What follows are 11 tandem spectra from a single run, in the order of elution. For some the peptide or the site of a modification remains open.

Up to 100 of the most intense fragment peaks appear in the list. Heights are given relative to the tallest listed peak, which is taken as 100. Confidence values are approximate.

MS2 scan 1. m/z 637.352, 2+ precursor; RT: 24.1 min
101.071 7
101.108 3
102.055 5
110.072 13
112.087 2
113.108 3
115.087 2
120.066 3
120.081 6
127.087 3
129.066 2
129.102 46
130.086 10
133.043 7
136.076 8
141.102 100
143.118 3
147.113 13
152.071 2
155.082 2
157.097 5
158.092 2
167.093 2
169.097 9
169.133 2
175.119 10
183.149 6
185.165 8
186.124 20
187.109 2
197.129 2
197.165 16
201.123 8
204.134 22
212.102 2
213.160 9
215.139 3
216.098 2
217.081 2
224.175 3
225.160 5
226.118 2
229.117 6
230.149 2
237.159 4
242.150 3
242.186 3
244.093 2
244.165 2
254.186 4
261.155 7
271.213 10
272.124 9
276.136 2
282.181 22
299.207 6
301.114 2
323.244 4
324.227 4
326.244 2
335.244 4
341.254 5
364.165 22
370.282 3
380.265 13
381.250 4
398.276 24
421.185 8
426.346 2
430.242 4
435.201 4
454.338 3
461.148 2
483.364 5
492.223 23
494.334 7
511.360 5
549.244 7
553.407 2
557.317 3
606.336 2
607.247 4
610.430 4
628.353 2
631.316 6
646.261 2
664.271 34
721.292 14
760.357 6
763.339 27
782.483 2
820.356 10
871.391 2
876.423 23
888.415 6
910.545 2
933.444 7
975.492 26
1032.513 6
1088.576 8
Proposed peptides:
- (+57.02)-KLVIVGDGAC(+57.02)GK: 70%
- K(+57.02)LVIVGDGAC(+57.02)GK: 5%
The fragments leave the site open.
Interpreted peaks for the leading candidate:
mz,ion
101.07,int(GA-CO)
101.11,Imm-K
129.07,int(GA)
129.10,y1-H2O
130.09,y1-NH3
133.04,Imm-C(cam)
147.11,y1
157.10,int(VG)
185.17,int(LV-CO)
186.12,b1
187.11,y2-NH3
204.13,y2
213.16,int(LV)
244.09,int(DGA)
271.21,a2
272.12,int(VGD)
282.18,b2-NH3
299.21,b2
301.11,int(GDGA)
326.24,int(LVI)
364.17,y3
370.28,a3
380.27,b3-H2O
381.25,b3-NH3
398.28,b3
435.20,y4
483.36,a4
492.22,y5
494.33,b4-NH3
511.36,b4
607.25,y6
610.43,b5
646.26,y7-H2O
664.27,y7
763.34,y8
782.48,b7
876.42,y9
975.49,y10
1088.58,y11

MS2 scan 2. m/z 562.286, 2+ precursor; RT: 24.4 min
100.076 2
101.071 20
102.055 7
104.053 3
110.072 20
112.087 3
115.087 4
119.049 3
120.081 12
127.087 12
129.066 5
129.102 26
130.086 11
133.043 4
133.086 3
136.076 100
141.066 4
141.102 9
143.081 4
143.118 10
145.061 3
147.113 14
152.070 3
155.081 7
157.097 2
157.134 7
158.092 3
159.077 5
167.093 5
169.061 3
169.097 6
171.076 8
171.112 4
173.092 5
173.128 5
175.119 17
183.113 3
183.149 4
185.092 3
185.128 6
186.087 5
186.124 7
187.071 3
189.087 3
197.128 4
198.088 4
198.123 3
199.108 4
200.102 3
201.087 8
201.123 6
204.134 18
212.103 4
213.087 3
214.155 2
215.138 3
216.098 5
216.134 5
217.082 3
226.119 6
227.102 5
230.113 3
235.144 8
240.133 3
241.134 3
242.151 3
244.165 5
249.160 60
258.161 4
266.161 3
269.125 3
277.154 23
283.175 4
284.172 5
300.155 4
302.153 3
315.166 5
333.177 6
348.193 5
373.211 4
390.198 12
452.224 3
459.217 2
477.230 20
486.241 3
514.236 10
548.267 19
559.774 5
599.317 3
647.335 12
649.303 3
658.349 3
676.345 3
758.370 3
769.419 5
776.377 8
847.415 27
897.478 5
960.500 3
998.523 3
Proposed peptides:
- YLAEVASGE(+57.02)K: 75%
Interpreted peaks:
mz,ion
102.06,Imm-E
129.10,y1-H2O
130.09,y1-NH3
136.08,Imm-Y
141.07,int(AS-H2O)
143.12,int(VA-CO)
145.06,int(SG)
147.11,y1
157.13,int(LA-CO)
159.08,int(AS)
171.11,int(VA)
173.09,int(AE-CO)
185.13,int(LA)
198.09,int(ASG-H2O)
201.09,int(AE)
216.10,int(ASG)
249.16,a2
277.15,b2
300.16,int(AEV)
315.17,y2-H2O
333.18,y2
348.19,b3
390.20,y3
459.22,y4-H2O
477.23,b4
548.27,y5
647.34,b6
758.37,y7-H2O
776.38,y7
847.42,y8
960.50,y9

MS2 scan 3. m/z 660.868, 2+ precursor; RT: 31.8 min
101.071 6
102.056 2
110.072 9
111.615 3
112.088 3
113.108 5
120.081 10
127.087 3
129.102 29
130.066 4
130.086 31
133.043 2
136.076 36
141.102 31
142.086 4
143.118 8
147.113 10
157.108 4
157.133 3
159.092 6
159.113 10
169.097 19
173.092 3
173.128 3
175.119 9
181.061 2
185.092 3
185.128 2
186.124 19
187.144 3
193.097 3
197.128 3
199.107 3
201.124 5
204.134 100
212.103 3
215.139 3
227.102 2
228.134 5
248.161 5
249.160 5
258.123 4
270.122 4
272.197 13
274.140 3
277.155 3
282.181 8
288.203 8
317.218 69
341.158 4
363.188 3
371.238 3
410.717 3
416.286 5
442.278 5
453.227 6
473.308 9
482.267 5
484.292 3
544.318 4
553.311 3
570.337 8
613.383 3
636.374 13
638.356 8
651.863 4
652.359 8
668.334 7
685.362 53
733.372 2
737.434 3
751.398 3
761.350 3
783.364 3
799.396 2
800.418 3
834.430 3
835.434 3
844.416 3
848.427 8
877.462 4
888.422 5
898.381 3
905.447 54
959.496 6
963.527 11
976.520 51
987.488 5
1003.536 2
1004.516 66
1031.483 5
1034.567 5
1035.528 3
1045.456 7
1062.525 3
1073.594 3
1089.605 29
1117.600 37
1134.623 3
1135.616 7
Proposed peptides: unknown

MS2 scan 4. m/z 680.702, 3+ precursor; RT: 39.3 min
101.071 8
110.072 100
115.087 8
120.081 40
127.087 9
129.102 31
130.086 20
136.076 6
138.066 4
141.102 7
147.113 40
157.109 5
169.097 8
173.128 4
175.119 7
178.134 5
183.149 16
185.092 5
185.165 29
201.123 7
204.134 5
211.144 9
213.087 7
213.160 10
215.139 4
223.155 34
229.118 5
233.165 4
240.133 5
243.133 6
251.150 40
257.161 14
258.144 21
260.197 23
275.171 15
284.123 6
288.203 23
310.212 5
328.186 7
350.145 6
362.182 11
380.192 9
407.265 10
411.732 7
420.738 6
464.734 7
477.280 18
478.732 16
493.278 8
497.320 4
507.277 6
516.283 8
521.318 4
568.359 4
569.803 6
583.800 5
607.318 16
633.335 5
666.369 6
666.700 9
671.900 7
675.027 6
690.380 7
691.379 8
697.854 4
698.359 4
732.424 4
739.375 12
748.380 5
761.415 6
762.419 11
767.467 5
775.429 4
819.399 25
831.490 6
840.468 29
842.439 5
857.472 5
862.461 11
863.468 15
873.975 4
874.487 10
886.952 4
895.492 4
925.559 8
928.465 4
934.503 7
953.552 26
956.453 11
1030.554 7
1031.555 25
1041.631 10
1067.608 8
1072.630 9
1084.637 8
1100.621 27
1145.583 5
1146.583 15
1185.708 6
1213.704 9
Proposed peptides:
- HLEINPDHPIVETLR(+0.98)QK: 90%
Elemental formula: C90H146N26O28; Explained intensity: 43%; Bonds covered: 12 of 16; Order not shown by the fragments: H1-L2, P6-D7, P9-I10, L14-R15
Interpreted peaks:
mz,ion
101.07,Imm-Q
110.07,Imm-H
129.10,y1-H2O
130.09,y1-NH3
147.11,y1
223.16,a2
251.15,b2
257.16,y2-H2O
258.14,y2-NH3
275.17,y2
310.21,int(PIV)
350.15,int(PDH)
362.18,b3-H2O
380.19,b3
478.73,b8²⁺
493.28,b4
583.80,b10²⁺
607.32,b5
633.34,b11²⁺
675.03,prec-NH3³⁺
697.85,b12²⁺
698.36,b12²⁺ 13C
739.38,b13-H2O²⁺
748.38,b13²⁺
775.43,y6
819.40,b7
857.47,y7-NH3
928.47,a8
956.45,b8
1067.61,y9-NH3
1084.64,y9

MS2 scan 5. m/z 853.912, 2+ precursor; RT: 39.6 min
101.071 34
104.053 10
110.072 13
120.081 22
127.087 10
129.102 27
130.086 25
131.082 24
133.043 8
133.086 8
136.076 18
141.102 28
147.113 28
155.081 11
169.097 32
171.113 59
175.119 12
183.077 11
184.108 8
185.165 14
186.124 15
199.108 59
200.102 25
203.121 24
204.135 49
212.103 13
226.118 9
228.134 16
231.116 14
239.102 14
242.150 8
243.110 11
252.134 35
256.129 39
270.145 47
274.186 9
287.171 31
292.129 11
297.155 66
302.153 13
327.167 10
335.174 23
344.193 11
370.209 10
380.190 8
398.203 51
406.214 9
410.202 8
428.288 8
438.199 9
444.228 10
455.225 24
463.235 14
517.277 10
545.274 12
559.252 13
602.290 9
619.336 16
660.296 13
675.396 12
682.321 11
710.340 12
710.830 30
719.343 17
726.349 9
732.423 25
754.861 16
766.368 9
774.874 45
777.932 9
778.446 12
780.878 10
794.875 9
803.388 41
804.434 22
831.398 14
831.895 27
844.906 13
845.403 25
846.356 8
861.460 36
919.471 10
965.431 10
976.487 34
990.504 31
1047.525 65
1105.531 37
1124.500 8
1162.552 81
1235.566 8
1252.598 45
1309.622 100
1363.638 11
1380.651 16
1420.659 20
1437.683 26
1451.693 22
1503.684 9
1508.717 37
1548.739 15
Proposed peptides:
- TPAQFDADELRGAM(+57.02)K: 65%
- TPAQFDADELRGAMK(+57.02): 10%
The fragments leave the site open.
Interpreted peaks for the leading candidate:
mz,ion
101.07,Imm-Q
104.05,Imm-M
120.08,Imm-F
129.10,y1-H2O
130.09,y1-NH3
141.10,int(PA-CO)
147.11,y1
169.10,int(PA)
171.11,a2
199.11,b2
200.10,int(AQ)
242.15,a3
252.13,b3-H2O
270.15,b3
297.16,int(PAQ)
335.17,y2
370.21,a4
380.19,b4-H2O
398.20,b4
406.21,y3
444.23,int(PAQF)
463.24,y4
517.28,a5
545.27,b5
559.25,int(PAQFD)
619.34,y5
660.30,b6
710.34,y12-H2O²⁺
710.83,y12-NH3²⁺
719.34,y12²⁺
732.42,y6
754.86,y13²⁺
794.88,y14-NH3²⁺
803.39,y14²⁺
844.91,prec-H2O²⁺
845.40,prec-NH3²⁺
846.36,b8
861.46,y7
976.49,y8
1047.53,y9
1162.55,y10
1309.62,y11
1420.66,y12-NH3
1437.68,y12
1508.72,y13

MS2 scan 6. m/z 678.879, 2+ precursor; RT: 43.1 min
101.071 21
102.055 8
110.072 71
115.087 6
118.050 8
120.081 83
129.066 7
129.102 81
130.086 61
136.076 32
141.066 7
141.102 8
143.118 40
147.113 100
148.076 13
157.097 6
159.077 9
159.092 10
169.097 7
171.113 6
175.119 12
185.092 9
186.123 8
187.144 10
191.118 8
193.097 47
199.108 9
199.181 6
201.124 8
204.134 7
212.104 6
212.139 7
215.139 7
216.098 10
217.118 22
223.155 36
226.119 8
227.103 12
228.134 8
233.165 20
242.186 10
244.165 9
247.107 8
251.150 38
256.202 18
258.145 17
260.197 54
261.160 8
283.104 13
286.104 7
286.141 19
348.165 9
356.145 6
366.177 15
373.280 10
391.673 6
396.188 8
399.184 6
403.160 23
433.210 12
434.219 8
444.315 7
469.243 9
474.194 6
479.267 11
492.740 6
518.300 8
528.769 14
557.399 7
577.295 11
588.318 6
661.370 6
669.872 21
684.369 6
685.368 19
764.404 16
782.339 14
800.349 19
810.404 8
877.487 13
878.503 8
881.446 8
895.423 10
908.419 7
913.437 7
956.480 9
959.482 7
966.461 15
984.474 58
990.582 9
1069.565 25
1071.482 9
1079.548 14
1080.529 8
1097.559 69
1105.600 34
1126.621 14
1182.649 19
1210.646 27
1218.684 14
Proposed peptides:
- E(+57.02)NLDRDIALLK: 40%
- (+57.02)-ENLDRDIALLK: 20%
The fragments leave the site open.
Interpreted peaks for the leading candidate:
mz,ion
129.10,y1-H2O
130.09,y1-NH3
147.11,y1
159.08,a1
242.19,y2-H2O
260.20,y2
283.10,b2-H2O
373.28,y3
391.67,b6-H2O²⁺
396.19,b3-H2O
444.32,y4
492.74,b8²⁺
557.40,y5
669.87,prec-H2O²⁺
782.34,b6-H2O
800.35,b6
895.42,b7-H2O
913.44,b7
956.48,a8
966.46,b8-H2O
984.47,b8
1069.57,a9
1079.55,b9-H2O
1080.53,b9-NH3
1097.56,b9
1182.65,a10
1210.65,b10

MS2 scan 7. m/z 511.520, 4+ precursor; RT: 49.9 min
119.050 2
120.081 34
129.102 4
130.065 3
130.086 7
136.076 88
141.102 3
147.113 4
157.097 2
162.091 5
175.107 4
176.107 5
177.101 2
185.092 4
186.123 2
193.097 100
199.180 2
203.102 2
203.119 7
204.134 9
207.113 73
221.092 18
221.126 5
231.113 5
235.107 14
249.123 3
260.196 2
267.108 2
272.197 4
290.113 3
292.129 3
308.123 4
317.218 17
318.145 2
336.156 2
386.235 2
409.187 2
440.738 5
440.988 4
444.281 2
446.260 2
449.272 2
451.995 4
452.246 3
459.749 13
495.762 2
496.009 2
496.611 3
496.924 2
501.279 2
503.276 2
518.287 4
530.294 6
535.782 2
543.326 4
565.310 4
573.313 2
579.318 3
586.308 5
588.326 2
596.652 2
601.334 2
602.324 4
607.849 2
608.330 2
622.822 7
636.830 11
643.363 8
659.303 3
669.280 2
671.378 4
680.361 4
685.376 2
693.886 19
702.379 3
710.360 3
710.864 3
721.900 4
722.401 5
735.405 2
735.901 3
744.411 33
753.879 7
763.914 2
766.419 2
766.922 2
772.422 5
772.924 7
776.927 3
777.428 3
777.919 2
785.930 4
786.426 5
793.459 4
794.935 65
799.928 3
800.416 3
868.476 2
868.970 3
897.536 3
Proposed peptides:
- GYSFTTTAEREIVRD(+57.02)IK: 30%
- GYSFTTTAERE(+57.02)IVRDIK: 30%
- GYSFTTTAEREIVRDIK(+57.02): 5%
The fragments leave the site open.
Interpreted peaks for the leading candidate:
mz,ion
120.08,Imm-F
129.10,y1-H2O
130.09,y1-NH3
136.08,Imm-Y
147.11,y1
175.11,int(TT-CO)
185.09,int(TT-H2O)
193.10,a2
203.10,int(TT)
207.11,int(SF-CO)
221.09,b2
221.13,int(FT-CO)
231.11,int(FT-H2O)
235.11,int(SF)
249.12,int(FT)
260.20,y2
290.11,b3-H2O
308.12,b3
318.15,int(SFT-H2O)
336.16,int(SFT)
496.61,y12³⁺
530.29,y13³⁺
543.33,y8²⁺
579.32,y14³⁺
607.85,y9²⁺
608.33,y15³⁺
643.36,y10²⁺
685.38,y11-NH3²⁺
693.89,y11²⁺
735.41,y12-H2O²⁺
735.90,y12-NH3²⁺
744.41,y12²⁺
785.93,y13-H2O²⁺
786.43,y13-NH3²⁺
794.94,y13²⁺
868.48,y14²⁺
868.97,y14²⁺ 13C

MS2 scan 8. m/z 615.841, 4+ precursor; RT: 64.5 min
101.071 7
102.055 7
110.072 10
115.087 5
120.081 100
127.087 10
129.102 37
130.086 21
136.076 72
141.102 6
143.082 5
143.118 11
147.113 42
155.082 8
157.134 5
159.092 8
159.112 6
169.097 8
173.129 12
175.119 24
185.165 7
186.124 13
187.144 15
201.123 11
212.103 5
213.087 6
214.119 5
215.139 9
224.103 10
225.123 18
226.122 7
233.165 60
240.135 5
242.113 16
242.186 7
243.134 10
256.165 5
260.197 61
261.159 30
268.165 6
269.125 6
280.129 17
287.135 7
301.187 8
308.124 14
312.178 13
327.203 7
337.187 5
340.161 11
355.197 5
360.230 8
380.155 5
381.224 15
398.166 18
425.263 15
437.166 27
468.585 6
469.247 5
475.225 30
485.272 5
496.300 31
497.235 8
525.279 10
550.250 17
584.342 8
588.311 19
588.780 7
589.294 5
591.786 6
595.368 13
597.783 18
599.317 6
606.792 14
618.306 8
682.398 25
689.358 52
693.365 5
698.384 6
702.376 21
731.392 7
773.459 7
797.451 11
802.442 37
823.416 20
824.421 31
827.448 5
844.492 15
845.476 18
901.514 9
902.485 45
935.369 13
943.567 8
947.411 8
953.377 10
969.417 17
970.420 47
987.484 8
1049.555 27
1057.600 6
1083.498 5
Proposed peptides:
- FLVVK(+57.02)EAVNPGSLFGYSVALHR: 45%
- FLVVKE(+57.02)AVNPGSLFGYSVALHR: 30%
The fragments leave the site open.
Interpreted peaks for the leading candidate:
mz,ion
102.06,Imm-E
110.07,Imm-H
120.08,Imm-F
136.08,Imm-Y
175.12,y1
224.10,int(PGS-H2O)
233.17,a2
242.11,int(PGS)
261.16,b2
269.13,int(NPG)
308.12,int(GYS)
312.18,y2
355.20,int(PGSL)
360.23,b3
425.26,y3
468.59,y13³⁺
485.27,int(VK(+57.02)EA)
496.30,y4
525.28,y9²⁺
595.37,y5
682.40,y6
693.37,y13-H2O²⁺
702.38,y13²⁺
773.46,b6
827.45,y7-H2O
844.49,b7
845.48,y7
902.49,y8
943.57,b8
1049.56,y9
1057.60,b9

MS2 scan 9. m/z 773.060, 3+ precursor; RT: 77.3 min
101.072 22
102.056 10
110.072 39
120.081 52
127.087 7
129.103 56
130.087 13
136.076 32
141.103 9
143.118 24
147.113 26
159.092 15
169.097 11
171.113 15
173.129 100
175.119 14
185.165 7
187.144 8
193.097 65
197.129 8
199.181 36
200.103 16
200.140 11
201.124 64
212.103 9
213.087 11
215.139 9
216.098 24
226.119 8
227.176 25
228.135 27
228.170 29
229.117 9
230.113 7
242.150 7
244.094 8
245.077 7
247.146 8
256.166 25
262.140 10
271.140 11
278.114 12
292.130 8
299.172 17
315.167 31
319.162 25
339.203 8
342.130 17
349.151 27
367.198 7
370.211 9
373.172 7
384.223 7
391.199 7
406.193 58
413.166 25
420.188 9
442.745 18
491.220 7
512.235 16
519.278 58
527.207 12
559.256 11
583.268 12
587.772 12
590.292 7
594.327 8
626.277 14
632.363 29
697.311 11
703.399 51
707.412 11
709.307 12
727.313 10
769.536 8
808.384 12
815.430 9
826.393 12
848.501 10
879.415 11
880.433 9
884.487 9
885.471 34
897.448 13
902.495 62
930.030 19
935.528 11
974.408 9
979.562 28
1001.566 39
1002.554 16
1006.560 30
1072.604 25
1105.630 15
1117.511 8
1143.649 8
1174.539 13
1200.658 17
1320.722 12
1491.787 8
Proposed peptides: unassigned

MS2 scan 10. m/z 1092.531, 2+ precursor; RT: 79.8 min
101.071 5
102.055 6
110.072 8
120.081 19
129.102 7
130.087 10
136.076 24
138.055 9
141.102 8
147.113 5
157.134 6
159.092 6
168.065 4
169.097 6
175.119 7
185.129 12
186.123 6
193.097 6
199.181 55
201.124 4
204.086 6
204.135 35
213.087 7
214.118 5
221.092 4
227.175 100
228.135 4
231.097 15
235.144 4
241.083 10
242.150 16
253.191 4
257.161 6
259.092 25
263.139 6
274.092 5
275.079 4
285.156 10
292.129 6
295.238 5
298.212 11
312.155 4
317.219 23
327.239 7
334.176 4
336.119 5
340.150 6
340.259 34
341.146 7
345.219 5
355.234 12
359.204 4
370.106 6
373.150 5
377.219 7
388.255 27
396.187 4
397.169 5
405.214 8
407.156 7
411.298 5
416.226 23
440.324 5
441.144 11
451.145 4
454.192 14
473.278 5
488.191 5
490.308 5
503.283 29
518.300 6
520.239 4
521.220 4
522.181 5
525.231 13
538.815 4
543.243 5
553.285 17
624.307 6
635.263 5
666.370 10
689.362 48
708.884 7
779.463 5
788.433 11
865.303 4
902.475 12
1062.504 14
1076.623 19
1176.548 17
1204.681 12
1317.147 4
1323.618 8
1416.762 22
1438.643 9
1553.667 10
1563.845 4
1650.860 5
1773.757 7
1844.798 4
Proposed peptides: none found

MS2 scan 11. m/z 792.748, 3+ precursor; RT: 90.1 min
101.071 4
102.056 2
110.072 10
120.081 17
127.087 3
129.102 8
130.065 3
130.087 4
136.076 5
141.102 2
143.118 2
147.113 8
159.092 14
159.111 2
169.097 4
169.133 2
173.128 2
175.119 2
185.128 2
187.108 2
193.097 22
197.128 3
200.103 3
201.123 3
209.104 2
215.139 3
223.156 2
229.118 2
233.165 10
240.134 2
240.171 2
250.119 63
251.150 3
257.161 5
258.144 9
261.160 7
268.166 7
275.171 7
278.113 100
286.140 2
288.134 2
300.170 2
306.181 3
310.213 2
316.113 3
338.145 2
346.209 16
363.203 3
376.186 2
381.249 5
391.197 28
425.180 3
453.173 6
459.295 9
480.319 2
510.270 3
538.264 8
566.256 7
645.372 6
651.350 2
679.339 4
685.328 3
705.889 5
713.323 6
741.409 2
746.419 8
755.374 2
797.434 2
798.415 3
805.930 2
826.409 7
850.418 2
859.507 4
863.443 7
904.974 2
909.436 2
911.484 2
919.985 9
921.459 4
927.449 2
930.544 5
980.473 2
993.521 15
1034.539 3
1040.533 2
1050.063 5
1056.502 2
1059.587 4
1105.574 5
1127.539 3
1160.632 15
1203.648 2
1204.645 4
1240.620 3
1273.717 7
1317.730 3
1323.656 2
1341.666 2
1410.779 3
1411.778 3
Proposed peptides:
- (+57.02)-GYIFIDEAHITEALTWLAQK: 70%
Interpreted peaks:
mz,ion
101.07,Imm-Q
102.06,Imm-E
110.07,Imm-H
120.08,Imm-F
129.10,y1-H2O
130.09,y1-NH3
136.08,Imm-Y
147.11,y1
159.09,Imm-W
185.13,int(AL)
197.13,int(IT-H2O)
200.10,int(AQ)
201.12,int(ID-CO)
209.10,int(AH)
215.14,int(IT)
223.16,int(HI-CO)
229.12,int(ID)
233.17,int(IF-CO)
250.12,a2
251.15,int(HI)
257.16,y2-H2O
258.14,y2-NH3
261.16,int(IF)
275.17,y2
278.11,b2
288.13,int(TW)
300.17,int(WL)
316.11,int(DEA)
338.15,int(EAH)
346.21,y3
363.20,a3
376.19,int(FID)
391.20,b3
453.17,int(DEAH)
459.30,y4
510.27,a4
538.26,b4
645.37,y5
651.35,b5
705.89,y12²⁺
741.41,y13²⁺
746.42,y6
805.93,y14²⁺
859.51,y7
863.44,y15²⁺
919.99,y16²⁺
930.54,y8
993.52,y17²⁺
1050.06,y18²⁺
1059.59,y9
1160.63,y10
1273.72,y11
1410.78,y12
1411.78,y12 13C

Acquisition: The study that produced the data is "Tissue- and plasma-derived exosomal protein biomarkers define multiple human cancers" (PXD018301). Organisms in this study: Homo sapiens and Mus musculus. Sample details: strain: 4T1 (breast cancer cell line); material: exosomes from cell culture supernatant; extract: sequential ultracentrifugation, tryptic digest. The proteins had been digested by trypsin. Fragmentation method: HCD.